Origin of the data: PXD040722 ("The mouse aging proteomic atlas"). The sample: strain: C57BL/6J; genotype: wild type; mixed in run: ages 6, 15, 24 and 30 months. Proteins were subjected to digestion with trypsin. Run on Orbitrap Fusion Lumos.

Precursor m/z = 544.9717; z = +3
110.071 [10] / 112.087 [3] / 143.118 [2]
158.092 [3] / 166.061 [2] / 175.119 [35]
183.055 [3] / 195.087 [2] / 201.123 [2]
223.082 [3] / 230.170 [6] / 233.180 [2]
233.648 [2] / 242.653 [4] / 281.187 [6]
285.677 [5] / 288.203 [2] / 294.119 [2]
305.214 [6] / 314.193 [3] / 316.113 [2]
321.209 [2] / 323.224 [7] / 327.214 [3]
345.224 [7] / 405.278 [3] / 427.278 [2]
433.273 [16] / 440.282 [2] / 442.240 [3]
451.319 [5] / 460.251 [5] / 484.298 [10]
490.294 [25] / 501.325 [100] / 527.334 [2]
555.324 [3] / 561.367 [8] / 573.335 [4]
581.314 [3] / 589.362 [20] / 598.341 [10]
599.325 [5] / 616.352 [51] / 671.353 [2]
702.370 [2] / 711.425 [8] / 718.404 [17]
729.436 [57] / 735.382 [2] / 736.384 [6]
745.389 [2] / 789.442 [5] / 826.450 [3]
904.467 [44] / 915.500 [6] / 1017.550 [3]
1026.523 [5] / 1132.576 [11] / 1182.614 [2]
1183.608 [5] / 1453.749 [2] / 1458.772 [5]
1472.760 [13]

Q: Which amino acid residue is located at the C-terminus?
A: R, arginine.

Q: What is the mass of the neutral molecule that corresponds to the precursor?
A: Mass (neutral) 1631.893 Da, computed as (m/z − 1.00728) × 3.

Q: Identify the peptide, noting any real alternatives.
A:
1) [+304.2071]-QGVEADIN[+0.9840]GLRR, probability 0.99

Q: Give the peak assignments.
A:
112.087  R-NH3 immonium
158.092  y1-NH3
175.119  y1
242.653  y4-NH3²⁺
305.214  whole tag
314.193  y2-NH3
316.113  internal-EAD
327.214  internal-GLR
405.278  a1
427.278  y3-NH3
433.273  b1
442.240  internal-N[+0.9840]GLR
484.298  y4-NH3
490.294  b2
501.325  y4
561.367  a3
589.362  b3
599.325  y5-NH3
616.352  y5
718.404  b4
729.436  y6
789.442  b5
826.450  y7-H2O
904.467  b6
915.500  y8
1017.550  b7
1026.523  y9-H2O
1132.576  b8
1182.614  y11-H2O
1183.608  y11-NH3

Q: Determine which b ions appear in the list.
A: b1, b2, b3, b4, b5, b6, b7 and b8.